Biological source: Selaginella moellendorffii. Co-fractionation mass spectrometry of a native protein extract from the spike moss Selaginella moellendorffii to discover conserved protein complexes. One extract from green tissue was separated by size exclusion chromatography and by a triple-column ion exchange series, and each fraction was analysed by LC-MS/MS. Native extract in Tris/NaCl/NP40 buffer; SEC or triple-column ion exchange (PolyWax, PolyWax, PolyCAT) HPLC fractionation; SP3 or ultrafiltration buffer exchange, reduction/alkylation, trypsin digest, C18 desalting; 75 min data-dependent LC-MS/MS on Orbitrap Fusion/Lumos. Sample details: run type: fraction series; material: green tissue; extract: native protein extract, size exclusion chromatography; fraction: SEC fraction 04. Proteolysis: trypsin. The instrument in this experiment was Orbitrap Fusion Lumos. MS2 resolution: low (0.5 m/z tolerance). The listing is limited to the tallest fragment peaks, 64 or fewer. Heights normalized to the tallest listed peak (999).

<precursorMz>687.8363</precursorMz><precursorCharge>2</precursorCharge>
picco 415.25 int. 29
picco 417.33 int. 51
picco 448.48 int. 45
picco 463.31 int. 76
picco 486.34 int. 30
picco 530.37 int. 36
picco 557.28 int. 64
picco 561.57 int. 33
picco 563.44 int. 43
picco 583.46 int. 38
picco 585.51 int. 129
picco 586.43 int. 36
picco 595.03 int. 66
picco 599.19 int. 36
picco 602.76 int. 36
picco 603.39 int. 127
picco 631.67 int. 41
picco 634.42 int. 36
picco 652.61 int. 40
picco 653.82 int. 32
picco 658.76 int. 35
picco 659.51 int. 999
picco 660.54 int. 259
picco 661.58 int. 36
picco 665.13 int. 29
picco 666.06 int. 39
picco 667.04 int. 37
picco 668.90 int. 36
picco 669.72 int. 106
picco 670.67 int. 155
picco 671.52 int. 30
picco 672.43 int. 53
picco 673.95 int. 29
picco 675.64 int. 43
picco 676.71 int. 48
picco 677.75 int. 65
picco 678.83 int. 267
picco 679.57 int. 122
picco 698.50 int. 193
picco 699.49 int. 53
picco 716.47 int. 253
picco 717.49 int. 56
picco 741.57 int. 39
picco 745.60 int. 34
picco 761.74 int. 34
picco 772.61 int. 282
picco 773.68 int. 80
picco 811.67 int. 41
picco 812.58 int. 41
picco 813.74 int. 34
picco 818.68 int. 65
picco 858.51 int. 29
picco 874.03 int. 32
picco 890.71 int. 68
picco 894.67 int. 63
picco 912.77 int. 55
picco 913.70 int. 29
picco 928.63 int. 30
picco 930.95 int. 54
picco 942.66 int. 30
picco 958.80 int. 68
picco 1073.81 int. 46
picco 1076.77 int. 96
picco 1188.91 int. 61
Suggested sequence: SVDDWLPVGSGSR (99%)
PTMs: none
Molecular formula: C59H91N17O21
Matched intensity: 55%
Neutral mass: 1373.658 Da
Explained peaks:
463.31  y5
659.51  y7
772.61  y8
417.33  b4
603.39  b5
716.47  b6
585.51  b5-18
698.50  b6-18
894.67  b8-18
678.83  prec-18^2
586.43  b5-18 M+1
660.54  y7 M+1
699.49  b6-18 M+1
717.49  b6 M+1
773.68  y8 M+1